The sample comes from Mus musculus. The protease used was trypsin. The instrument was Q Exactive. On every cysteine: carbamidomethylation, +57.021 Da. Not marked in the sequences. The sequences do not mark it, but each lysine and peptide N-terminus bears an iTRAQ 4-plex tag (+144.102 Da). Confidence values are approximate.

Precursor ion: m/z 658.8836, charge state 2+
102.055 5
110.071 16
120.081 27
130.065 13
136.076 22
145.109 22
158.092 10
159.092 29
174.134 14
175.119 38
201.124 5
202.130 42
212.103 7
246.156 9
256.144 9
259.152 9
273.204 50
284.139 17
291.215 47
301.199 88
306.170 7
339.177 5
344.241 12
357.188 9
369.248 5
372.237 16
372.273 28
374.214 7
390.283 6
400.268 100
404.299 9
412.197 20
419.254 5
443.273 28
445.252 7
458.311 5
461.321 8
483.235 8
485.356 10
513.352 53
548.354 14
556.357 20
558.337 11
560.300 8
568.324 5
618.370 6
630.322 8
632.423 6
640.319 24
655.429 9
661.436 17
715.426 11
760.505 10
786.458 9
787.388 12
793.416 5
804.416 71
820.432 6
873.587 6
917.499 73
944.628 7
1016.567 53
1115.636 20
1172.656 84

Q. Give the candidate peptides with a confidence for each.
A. GVVLFPWQAR
P(correct): 99%
Next best: none in contention

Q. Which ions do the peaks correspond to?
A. imm(F) (120.081), tag ion (145.109), y1-NH3 (158.092), imm(W) (159.092), a1 (174.134), y1 (175.119), b1 (202.130), y2 (246.156), internal PW-CO (256.144), a2 (273.204), internal PW (284.139), b2 (301.199), y3-NH3 (357.188), a3 (372.273), y3 (374.214), b3 (400.268), internal PWQ (412.197), internal PWQA (483.235), a4 (485.356), b4 (513.352), y5-NH3 (640.319), y6-NH3 (787.388), y6 (804.416), y7 (917.499), y8 (1016.567), y9 (1115.636)

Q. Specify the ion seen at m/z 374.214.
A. The ion y3 accounts for m/z 374.214: the last 3 residues (QAR), charge 1+.

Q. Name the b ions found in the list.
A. b1, b2, b3 and b4.

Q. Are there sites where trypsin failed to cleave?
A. No missed cleavages.

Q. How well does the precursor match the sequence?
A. Theory gives m/z 658.8834; the error is then +0.3 ppm.